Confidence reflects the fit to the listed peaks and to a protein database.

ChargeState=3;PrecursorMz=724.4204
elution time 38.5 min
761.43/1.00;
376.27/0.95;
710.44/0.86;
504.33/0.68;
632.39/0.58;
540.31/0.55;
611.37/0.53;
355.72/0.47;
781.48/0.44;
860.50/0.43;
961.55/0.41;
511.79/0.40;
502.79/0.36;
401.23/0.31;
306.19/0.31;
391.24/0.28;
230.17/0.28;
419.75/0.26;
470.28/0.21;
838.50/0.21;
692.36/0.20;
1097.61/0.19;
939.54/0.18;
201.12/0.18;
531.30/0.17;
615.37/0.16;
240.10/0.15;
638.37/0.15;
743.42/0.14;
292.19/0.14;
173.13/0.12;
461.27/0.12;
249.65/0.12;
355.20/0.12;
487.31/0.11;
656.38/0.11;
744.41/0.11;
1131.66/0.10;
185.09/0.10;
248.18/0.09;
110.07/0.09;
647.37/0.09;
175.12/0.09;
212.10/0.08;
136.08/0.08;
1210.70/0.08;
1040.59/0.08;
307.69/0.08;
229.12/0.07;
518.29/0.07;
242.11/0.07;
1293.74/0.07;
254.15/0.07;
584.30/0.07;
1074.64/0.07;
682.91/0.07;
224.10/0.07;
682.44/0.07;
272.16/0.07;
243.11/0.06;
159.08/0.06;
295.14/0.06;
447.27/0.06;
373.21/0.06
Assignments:
* 376.27 = y1 +K(tmt)
* 504.33 = y2 +Q
* 632.39 = y3 +Q
* 761.43 = y4 +E
* 860.50 = y5 +V
* 961.55 = y6 +T
* 1074.64 = y7 +L
* 1131.66 = y8 +G
* 401.23 = b2 +(tmt)-GN
* 611.37 = b4 +PL
* 710.44 = b5 +V
* 781.48 = b6 +A
* 838.50 = b7 +G
* 939.54 = b8 +T
* 1040.59 = b9 +T
* 1097.61 = b10 +G
* 1210.70 = b11 +L
* 487.31 = y2-NH3
* 615.37 = y3-NH3
* 743.42 = y4-H2O
* 744.41 = y4-NH3
* 1293.74 = b12-H2O
* 682.44 = a5
* 159.08 = int GT
* 173.13 = int TV-CO
* 201.12 = int TV
* 212.10 = int NP
* 229.12 = int VE
* 254.15 = int TGL-H2O
* 272.16 = int TGL
* 373.21 = int TTGL
* 230.17 = intact tag
Proposed peptides:
#1 (tmt)-GNPLVAGTTGLTVEQQK(tmt) 99%
Formula: C89[13C]8H165N23[15N]2O30; Calculated mass: 2170.2363 Da; Precursor mass error: +1.4 ppm; Matched intensity: 62%; Cleavages seen: 14 of 16; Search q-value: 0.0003; Protein match: 4-hydroxy-tetrahydrodipicolinate reductase (dapB, A0ABX6NEU1); Taxon: Oceanidesulfovibrio marinus; Neutral mass: 2170.239 Da; Termini: one end was not made by the enzyme; Order not fixed by the main ion series: G1-N2, P3-L4

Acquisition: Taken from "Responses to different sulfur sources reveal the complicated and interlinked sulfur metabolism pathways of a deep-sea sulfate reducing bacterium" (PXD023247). Taxon: Oceanidesulfovibrio marinus. Conditions of this sample: run type: fraction series; strain: CS1; material: cells. Peptides were generated by digestion with trypsin. Data were collected with HCD fragmentation on Q Exactive Plus.